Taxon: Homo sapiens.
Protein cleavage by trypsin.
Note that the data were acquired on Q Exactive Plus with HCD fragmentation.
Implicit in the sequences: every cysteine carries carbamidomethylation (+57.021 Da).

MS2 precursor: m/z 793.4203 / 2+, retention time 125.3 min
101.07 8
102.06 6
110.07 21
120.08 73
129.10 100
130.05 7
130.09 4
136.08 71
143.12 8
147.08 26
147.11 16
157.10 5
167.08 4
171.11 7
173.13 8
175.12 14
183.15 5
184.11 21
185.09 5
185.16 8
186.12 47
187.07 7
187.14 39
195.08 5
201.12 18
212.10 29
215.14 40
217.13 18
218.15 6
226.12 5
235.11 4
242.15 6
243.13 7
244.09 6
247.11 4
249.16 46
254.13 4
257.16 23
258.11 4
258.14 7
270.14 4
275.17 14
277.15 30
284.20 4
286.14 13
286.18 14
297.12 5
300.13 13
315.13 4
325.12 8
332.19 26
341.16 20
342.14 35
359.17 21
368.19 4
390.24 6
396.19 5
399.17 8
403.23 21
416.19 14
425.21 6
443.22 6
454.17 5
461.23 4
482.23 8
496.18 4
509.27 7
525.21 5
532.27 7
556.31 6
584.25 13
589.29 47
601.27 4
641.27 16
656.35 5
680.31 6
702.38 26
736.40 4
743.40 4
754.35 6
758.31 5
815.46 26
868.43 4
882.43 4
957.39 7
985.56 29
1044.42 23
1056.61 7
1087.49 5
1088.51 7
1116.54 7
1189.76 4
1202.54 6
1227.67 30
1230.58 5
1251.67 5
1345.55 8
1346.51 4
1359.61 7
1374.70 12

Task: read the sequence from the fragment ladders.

The precursor at m/z 793.4203, charge 2+, has a neutral mass of 1584.826 Da.

y ions in order from the C-terminus, measured from water plus a proton (19.018):
y1 147.08: +128.06 = Q
y2 275.17: +128.09 = K
y3 332.19: +57.02 = G
y4 403.23: +71.04 = A
y5 532.27: +129.04 = E
y6 589.29: +57.02 = G
y7 702.38: +113.09 = L/I
y8 815.46: +113.08 = L/I
y10 985.56: +170.10 = a mass that would fit A + V, or G + L/I
y11 1056.61: +71.05 = A
y13 1227.67: +171.06 = a mass that would fit G + N
Remainder from the last y ion to MH+: 358.16 = an unassigned stretch

b series (read from the N-terminus; start 1.007, a proton):
b2 212.10: +211.09 = a mass that would fit N + P
b3 359.17: +147.07 = F
b4 416.19: +57.02 = G
b6 601.27: +185.08 = a mass that would fit A + N, or G + Q

Joining the ladders at b 416.19 and y 1056.61: 114.04 = N

These singly charged ions give only part of the sequence: <211.09>FGNA<170.10>LLGEAGKQ. Leu and Ile weigh the same, so both are written L.

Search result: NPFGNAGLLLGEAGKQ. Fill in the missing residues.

211.09 = NP (calculated 211.096)
170.10 = GL (calculated 170.106)
Calculated mass 1584.826 Da; observed 1584.826 Da.

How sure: very strong
Peak assignments:
mz,ion
147.08,y1+
275.17,y2+
332.19,y3+
403.23,y4+
532.27,y5+
589.29,y6+
702.38,y7+
815.46,y8+
985.56,y10+
1056.61,y11+
1227.67,y13+
736.40,y15++
212.10,b2+
359.17,b3+
416.19,b4+
601.27,b6+
130.05,y1-NH3+
257.16,y2-H2O+
258.14,y2-NH3+
195.08,b2-NH3+
341.16,b3-H2O+
342.14,b3-NH3+
399.17,b4-NH3+
584.25,b6-NH3+
641.27,b7-NH3+
754.35,b8-NH3+
184.11,a2+
242.15,int. AGL
258.11,int. GEA
284.20,int. GLL
315.13,int. GEAG
101.07,Q immonium
102.06,E immonium
120.08,F immonium